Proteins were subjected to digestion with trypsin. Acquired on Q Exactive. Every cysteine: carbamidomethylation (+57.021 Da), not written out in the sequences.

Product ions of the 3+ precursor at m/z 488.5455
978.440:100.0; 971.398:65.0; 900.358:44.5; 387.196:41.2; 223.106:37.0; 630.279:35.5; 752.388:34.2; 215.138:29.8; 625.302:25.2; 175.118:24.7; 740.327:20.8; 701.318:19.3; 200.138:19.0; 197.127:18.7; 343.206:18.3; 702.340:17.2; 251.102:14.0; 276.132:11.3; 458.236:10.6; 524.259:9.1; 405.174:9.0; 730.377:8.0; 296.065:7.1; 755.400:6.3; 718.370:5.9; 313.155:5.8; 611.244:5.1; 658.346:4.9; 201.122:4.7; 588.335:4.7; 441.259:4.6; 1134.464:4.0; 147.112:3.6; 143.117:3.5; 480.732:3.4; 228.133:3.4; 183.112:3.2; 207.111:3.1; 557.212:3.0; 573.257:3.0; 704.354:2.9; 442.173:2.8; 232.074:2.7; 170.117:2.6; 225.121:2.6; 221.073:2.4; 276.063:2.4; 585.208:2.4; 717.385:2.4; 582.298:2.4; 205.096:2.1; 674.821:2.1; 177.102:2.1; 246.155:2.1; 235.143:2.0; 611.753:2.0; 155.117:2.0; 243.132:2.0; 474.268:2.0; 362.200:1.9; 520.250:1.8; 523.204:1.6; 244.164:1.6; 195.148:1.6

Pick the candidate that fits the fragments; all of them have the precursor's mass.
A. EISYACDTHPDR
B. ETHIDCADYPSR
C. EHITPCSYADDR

Answer: A

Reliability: very high
Peak identities:
| m/z | ion |
|---|---|
| 175.118 | y1 |
| 387.196 | y3 |
| 524.259 | y4 |
| 625.302 | y5 |
| 313.155 | y5(2+) |
| 740.327 | y6 |
| 900.358 | y7 |
| 971.398 | y8 |
| 1134.464 | y9 |
| 611.244 | y10(2+) |
| 243.132 | b2 |
| 442.173 | y7-NH3(2+) |
| 225.121 | b2-H2O |
| 215.138 | a2 |